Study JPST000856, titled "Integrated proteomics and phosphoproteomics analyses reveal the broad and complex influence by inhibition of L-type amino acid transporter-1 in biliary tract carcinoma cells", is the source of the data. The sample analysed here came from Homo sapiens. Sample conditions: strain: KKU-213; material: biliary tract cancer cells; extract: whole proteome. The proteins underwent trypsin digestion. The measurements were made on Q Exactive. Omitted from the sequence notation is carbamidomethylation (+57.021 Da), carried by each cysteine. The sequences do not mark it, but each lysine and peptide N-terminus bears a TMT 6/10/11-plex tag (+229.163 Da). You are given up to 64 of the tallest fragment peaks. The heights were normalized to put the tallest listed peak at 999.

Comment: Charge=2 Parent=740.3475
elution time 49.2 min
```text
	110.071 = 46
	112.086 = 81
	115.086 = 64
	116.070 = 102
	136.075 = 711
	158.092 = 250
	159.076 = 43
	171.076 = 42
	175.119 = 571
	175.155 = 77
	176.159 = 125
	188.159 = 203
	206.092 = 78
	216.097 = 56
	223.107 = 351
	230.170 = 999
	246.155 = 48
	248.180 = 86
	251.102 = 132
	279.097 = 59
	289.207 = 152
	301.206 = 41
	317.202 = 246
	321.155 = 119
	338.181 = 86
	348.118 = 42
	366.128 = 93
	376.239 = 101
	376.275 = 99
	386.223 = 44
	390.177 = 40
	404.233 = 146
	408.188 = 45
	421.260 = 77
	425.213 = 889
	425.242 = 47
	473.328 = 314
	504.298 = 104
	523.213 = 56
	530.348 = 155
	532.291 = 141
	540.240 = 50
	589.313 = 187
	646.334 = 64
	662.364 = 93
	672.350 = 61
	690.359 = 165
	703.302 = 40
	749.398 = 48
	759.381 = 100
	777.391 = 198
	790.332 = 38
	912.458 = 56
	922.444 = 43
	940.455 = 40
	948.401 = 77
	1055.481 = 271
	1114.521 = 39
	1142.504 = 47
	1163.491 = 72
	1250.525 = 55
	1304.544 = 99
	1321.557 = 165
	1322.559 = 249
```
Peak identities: y1 +R at 175.12 | y2 +Y at 338.18 | y3 +S at 425.21 | y4 +D at 540.24 | y5 +Y at 703.30 | y6 +S at 790.33 | y8 +GT at 948.40 | y10 +SQ at 1163.49 | b1 +S at 317.20 | b2 +S at 404.23 | b3 +Q at 532.29 | b4 +G at 589.31 | b5 +T at 690.36 | b6 +S at 777.39 | b7 +Y at 940.46 | b8 +D at 1055.48 | b9 +S at 1142.50 | y1-NH3 at 158.09 | y2-NH3 at 321.16 | y3-NH3 at 408.19 | y4-NH3 at 523.21 | b2-H2O at 386.22 | b5-H2O at 672.35 | b6-H2O at 759.38 | b7-H2O at 922.44 | a1 at 289.21 | a2 at 376.24 | a3 at 504.30 | a5 at 662.36 | a6 at 749.40 | a7 at 912.46 | a9 at 1114.52 | internal GT at 159.08 | internal SQ at 216.10 | internal SY-CO at 223.11 | internal SY at 251.10 | internal YD at 279.10 | internal SYD-H2O at 348.12 | internal SYD at 366.13 | Imm-R-NH3 at 112.09 | Imm-Y at 136.08 | tag ion at 230.17
Top hit: SSQGTSYDSYR
ID confidence: secure, 99%
Modified residues: only the fixed ones
Monoisotopic mass: 1478.6840 Da
Precursor error: -2.4 ppm
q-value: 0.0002
Source protein: Gem-associated protein 4 (GEMIN4, P57678)
Precursor neutral mass: 1478.680 Da
Stretches of unproven order: none